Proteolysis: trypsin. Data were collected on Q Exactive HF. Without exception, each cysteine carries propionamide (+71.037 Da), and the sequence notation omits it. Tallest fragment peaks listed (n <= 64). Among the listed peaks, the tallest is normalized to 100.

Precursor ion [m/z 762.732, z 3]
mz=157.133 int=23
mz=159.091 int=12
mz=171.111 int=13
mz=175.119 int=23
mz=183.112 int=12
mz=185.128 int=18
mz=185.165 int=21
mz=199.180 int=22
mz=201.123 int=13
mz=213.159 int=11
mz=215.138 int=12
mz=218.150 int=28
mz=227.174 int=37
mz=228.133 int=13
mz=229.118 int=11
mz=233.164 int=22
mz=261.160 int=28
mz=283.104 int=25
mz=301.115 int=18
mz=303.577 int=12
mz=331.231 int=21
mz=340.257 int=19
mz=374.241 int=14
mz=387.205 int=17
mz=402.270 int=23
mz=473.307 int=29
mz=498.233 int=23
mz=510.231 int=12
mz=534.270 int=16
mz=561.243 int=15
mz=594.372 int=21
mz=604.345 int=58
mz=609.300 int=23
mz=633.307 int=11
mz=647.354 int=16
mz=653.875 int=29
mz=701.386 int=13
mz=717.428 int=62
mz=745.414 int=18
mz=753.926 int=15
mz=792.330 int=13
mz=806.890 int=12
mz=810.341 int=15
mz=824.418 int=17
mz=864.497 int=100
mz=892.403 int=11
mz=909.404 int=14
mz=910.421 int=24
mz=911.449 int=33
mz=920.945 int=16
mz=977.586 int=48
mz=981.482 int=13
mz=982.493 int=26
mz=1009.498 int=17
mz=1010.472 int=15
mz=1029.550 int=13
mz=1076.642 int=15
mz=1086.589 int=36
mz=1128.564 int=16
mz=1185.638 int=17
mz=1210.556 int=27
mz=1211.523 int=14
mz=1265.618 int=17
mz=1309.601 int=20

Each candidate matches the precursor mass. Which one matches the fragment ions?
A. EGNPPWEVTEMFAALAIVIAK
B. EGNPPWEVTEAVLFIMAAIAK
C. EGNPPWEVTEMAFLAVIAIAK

B; EGNPPWEVTEAVLFIMAAIAK. Matched fragment ions of the b and y series: 6 for A, 15 for B and 8 for C.

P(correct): 99%
Fragment ions: 218.150 y2, 331.231 y3, 402.270 y4, 473.307 y5, 604.345 y6, 717.428 y7, 864.497 y8, 977.586 y9, 1076.642 y10, 301.115 b3, 810.341 b7, 909.404 b8, 1010.472 b9, 1210.556 b11, 1309.601 b12, 201.123 y2-NH3, 283.104 b3-H2O, 792.330 b7-H2O, 157.133 int AI-CO, 171.111 int AV, 185.128 int AI, 185.165 int VL-CO, 213.159 int VL, 229.118 int EV, 233.164 int LF-CO, 261.160 int LF, 374.241 int LFI, 387.205 int IMAA, 510.231 int PPWE, 609.300 int PPWEV, 159.091 W immonium